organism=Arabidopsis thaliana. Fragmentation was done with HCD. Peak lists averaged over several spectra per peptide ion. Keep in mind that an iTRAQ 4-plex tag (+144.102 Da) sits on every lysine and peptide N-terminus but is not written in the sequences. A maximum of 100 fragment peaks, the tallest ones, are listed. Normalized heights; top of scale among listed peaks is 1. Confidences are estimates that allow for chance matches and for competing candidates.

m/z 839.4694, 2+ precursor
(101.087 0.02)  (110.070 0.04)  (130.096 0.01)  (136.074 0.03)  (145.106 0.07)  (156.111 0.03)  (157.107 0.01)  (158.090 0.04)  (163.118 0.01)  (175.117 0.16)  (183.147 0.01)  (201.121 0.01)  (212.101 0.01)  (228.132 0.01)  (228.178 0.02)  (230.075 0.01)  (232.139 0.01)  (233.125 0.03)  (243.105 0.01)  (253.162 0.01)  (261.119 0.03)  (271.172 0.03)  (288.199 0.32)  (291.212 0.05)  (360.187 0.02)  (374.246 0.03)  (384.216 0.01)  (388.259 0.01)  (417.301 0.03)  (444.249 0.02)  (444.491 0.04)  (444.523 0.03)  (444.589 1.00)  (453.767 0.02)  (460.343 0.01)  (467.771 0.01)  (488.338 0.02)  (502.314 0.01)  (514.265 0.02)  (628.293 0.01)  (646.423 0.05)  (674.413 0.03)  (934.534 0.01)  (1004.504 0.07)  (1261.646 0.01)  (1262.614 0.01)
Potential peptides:
#1 KAWPYVQNDLR, 99%
Mods: only the fixed ones
Intensity explained: 38%
Fragment ions: 175.117 = y1, 288.199 = y2, 1004.504 = y8, 417.301 = b1, 488.338 = b2, 674.413 = b3, 934.534 = b5, 467.771 = b5^2+, 157.107 = y1-H2O, 158.090 = y1-NH3, 271.172 = y2-NH3, 628.293 = y5-NH3, 460.343 = a2, 646.423 = a3, 360.187 = PYV internal, 136.074 = immonium Y, 145.106 = intact tag